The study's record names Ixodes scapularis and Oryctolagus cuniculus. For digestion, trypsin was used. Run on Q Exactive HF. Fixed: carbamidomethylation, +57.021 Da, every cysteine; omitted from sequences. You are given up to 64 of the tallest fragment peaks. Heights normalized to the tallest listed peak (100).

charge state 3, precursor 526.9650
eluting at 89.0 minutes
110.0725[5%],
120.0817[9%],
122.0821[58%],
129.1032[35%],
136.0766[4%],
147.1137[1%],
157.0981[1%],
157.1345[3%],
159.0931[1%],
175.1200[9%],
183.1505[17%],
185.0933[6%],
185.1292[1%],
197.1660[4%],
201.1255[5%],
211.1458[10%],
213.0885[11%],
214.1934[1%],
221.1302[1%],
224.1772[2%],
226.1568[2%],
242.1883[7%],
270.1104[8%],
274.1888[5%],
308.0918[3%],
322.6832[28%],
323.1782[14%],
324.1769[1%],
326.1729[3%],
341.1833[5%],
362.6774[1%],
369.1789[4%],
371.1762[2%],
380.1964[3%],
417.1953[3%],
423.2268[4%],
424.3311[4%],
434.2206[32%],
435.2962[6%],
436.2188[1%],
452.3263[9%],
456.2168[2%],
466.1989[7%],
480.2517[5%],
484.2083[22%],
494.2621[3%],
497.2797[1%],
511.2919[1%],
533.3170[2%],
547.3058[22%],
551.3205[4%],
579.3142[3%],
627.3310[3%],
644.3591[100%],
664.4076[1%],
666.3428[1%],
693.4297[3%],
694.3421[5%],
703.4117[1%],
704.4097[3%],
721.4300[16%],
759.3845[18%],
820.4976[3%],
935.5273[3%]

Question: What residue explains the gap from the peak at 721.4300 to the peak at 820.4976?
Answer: The distance between the peaks is 99.0676, which fits the residue mass of valine (V), 99.0684.

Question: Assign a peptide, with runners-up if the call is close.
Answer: KIPLPDGVDPLCVR - 99%

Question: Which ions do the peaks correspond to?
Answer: 644.3591 y5, 129.1032 int(GV-CO), 434.2206 y3, 322.6832 y5++, 547.3058 y4, 484.2083 int(PDGVD), 759.3845 y6, 183.1505 int(IP-CO), 721.4300 b7, 213.0885 int(PD), 211.1458 int(IP), 175.1200 y1, 452.3263 b4, 270.1104 int(PDG), 242.1883 b2, 185.0933 int(PD-CO), 435.2962 b4-NH3, 480.2517 int(PLPDG), 274.1888 y2, 423.2268 int(PLPD), 369.1789 int(PDGV), 424.3311 a4, 627.3310 y5-NH3, 693.4297 a7, 380.1964 y6++, 579.3142 int(PLPDGV), 326.1729 int(LPD), 417.1953 y3-NH3, 935.5273 b9, 820.4976 b8, 371.1762 int(PLC), 224.1772 b2-H2O, 157.0981 int(GV), 703.4117 b7-H2O, 664.4076 b6, 214.1934 a2

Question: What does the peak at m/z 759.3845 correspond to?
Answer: m/z 759.3845 is y6: the last 6 residues (DPLCVR), charge 1+.

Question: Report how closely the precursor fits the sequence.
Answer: The theoretical m/z is 526.9606, which gives an error of +8.4 ppm.

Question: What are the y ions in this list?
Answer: y1, y2, y3, y4, y5 and y6.